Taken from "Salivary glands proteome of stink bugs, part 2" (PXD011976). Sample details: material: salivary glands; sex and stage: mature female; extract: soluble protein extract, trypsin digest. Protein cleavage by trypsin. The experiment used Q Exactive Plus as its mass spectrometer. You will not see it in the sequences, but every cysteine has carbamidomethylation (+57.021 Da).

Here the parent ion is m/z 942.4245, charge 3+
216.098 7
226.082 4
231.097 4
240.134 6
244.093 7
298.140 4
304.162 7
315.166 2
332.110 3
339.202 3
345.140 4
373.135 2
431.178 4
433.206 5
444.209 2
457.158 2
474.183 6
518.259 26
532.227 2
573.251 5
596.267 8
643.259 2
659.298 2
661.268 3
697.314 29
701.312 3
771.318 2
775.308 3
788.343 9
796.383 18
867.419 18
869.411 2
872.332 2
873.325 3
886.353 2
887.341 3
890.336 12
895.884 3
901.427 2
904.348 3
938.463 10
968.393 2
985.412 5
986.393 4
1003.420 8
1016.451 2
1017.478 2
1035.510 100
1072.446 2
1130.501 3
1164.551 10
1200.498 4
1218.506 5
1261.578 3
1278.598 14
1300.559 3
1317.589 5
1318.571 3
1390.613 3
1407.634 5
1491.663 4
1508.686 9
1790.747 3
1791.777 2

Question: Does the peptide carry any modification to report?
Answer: No modification to report.

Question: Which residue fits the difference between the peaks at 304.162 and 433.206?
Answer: Delta = 129.044; match: glutamate (E) (residue mass 129.043).

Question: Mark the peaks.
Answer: 304.162 [y2]; 433.206 [y3]; 596.267 [y4]; 697.314 [y5]; 796.383 [y6]; 867.419 [y7]; 938.463 [y8]; 1035.510 [y9]; 518.259 [y9++]; 1164.551 [y10]; 1278.598 [y11]; 1407.634 [y12]; 1508.686 [y13]; 431.178 [b4]; 532.227 [b5]; 661.268 [b6]; 775.308 [b7]; 890.336 [b8]; 1003.420 [b9]; 1218.506 [b11]; 1317.589 [b12]; 1790.747 [b16]; 1261.578 [y11-NH3]; 1390.613 [y12-NH3]; 1491.663 [y13-NH3]; 298.140 [b3-H2O]; 643.259 [b6-H2O]; 872.332 [b8-H2O]; 985.412 [b9-H2O]; 986.393 [b9-NH3]; 1072.446 [b10-H2O]; 1200.498 [b11-H2O]; 1300.559 [b12-NH3]; 216.098 [int(SQ)]; 226.082 [int(EN-H2O)]; 231.097 [int(TE)]; 240.134 [int(PAA)]; 244.093 [int(EN)]; 315.166 [int(SQV)]; 332.110 [int(SED)]; 339.202 [int(PAAV)]; 345.140 [int(TEN)]; 373.135 [int(ENE)]; 444.209 [int(DISQ)]; 474.183 [int(TENE)]

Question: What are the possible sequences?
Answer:
#1 VSEDTENDISQVTENEPAAVTYEER	confident

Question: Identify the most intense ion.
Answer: The peak at m/z 1035.510 is y9: the last 9 residues (PAAVTYEER), charge 1+.

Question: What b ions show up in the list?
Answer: b4, b5, b6, b7, b8, b9, b11, b12 and b16.

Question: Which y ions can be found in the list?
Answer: y2, y3, y4, y5, y6, y7, y8, y9, y10, y11, y12 and y13.

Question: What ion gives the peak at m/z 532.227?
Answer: Peak at m/z 532.227, assigned b5: the first 5 residues (VSEDT), charge 1+.